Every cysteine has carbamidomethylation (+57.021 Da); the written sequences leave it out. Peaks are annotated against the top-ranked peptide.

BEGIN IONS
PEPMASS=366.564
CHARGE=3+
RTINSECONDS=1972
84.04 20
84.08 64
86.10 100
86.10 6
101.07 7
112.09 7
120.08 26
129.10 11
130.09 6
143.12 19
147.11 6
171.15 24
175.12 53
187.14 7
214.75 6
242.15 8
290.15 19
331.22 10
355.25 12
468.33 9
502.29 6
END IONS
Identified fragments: y1+ +R 175.12, y2+ +D 290.15, y4+ +VL 502.29, b3+ +RVV 355.25, b4+ +L 468.33, int. LQ 242.15, imm Q-NH3 84.04, imm L/I 86.10, imm Q 101.07, imm R-NH3 112.09
Potential peptides:
#1 RVVLQVLDR, almost certain
Intensity explained: 57%
Backbone bonds with an ion: 5 of 8
Neutral mass: 1096.670 Da
Stretches of unproven order: R1-V3, V6-L7

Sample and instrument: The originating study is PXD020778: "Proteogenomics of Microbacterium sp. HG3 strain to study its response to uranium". The sample was obtained from Microbacterium sp. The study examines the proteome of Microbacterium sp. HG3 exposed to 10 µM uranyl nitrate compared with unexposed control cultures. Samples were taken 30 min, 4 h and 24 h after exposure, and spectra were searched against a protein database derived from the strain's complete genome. Enzyme used for proteolysis: trypsin. Spectrometer: Q Exactive HF.